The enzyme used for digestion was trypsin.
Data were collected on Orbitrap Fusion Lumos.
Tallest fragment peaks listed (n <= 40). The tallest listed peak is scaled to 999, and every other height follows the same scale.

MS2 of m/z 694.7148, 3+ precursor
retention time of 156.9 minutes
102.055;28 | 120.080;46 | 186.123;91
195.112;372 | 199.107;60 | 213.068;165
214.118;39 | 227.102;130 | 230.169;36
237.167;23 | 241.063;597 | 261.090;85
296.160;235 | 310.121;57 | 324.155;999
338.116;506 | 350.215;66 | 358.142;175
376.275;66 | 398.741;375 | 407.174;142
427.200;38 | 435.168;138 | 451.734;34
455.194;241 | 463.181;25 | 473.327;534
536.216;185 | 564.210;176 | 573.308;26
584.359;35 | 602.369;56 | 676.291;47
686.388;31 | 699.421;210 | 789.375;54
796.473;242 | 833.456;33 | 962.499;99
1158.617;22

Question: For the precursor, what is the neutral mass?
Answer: 2081.123 Da [(m/z − 1.00728) × 3].

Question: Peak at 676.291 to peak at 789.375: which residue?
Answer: The step is 113.084; leucine or isoleucine (L/I) has residue mass 113.084 and matches it.

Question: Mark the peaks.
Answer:
376.28: y1 +K(+229.16)
473.33: y2 +P
237.17: y2^2
602.37: y3 +E
699.42: y4 +P
350.22: y4^2
796.47: y5 +P
398.74: y5^2
214.12: b2 +NV
676.29: b6
789.38: b7 +I
584.36: y3-H2O
186.12: a2
324.16: internal EPP
463.18: internal FDEA
102.06: immonium E
120.08: immonium F
230.17: cleaved tag

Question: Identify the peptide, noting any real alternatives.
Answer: NVFDEAILAALEPPEPK(+229.16)
Estimated confidence: high

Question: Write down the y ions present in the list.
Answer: y1, y2, y3, y4 and y5.

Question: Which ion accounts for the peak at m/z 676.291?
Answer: The peak at m/z 676.291 is b6: the first 6 residues (NVFDEA), charge 1+.

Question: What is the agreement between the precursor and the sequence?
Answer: The calculated value is m/z 694.7155, and the resulting error is -1.1 ppm.

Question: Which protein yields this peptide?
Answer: Cell division control protein 42 homolog (CDC42, A0ABI8AKJ9), residues 167 to 183 (shared; other genes: 1).